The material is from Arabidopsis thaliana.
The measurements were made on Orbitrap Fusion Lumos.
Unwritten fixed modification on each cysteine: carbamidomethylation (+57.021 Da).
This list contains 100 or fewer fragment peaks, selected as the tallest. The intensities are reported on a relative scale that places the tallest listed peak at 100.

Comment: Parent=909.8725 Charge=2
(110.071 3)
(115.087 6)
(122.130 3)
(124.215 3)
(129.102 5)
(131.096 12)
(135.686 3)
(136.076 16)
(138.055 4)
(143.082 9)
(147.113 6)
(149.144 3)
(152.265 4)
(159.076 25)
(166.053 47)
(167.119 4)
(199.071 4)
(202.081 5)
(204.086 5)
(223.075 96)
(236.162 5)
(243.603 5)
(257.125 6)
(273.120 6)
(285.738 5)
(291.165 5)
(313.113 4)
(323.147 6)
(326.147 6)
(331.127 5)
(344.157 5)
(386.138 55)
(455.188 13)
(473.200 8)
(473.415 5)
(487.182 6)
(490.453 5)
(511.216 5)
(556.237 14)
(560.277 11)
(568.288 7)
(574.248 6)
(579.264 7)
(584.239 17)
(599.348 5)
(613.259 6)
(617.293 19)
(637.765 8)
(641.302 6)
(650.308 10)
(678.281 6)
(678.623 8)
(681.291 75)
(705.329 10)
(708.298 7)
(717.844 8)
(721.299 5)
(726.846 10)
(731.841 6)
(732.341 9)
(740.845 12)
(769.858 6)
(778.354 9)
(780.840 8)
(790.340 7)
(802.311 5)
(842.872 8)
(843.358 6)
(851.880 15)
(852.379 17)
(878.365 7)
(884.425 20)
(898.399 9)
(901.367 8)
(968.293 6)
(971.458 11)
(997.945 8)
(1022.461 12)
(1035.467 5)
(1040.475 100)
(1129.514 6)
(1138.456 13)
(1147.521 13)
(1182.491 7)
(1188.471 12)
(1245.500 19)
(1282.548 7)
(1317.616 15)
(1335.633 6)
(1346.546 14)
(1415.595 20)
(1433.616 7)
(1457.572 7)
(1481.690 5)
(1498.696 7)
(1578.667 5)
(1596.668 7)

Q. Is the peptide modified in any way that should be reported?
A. Yes: phosphorylation on S12 and oxidation on M18.

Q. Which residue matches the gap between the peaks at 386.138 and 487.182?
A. Observed 101.044, residue mass 101.048, matched to threonine (T).

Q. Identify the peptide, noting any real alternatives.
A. AAGGSETGPRSS(+79.97)PPTYGM(+15.99) [95%]

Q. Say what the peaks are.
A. 115.087 [a2] | 136.076 [imm(Y)] | 143.082 [b2] | 159.076 [y2-CH4SO] | 166.053 [y1] | 202.081 [internal GGS] | 223.075 [y2] | 257.125 [b4] | 273.120 [internal AGGS] | 326.147 [b5-H2O] | 331.127 [internal GGSE] | 344.157 [b5] | 386.138 [y3] | 455.188 [b6-H2O] | 473.200 [b6] | 487.182 [y4] | 556.237 [b7-H2O] | 574.248 [b7] | 584.239 [y5] | 613.259 [b8-H2O] | 617.293 [y6-CH4SO] | 681.291 [y6] | 708.298 [b15-H2O++] | 778.354 [b17-H3PO4++] | 884.425 [b10] | 901.367 [prec-NH3++] | 971.458 [b11] | 1040.475 [b12-H3PO4] | 1138.456 [b12] | 1147.521 [y11-H3PO4] | 1188.471 [y10] | 1245.500 [y11] | 1282.548 [y12-CH4SO] | 1335.633 [b15-H3PO4] | 1346.546 [y12] | 1415.595 [b15-H2O] | 1433.616 [b15] | 1457.572 [y13-H2O] | 1498.696 [b16-H3PO4] | 1578.667 [b16-H2O] | 1596.668 [b16]

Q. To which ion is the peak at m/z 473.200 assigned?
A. m/z 473.200 represents b6, namely the first 6 residues (AAGGSE), charge 1+.

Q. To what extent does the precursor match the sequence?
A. Taking 909.8718 as the calculated m/z, the error equals +0.7 ppm.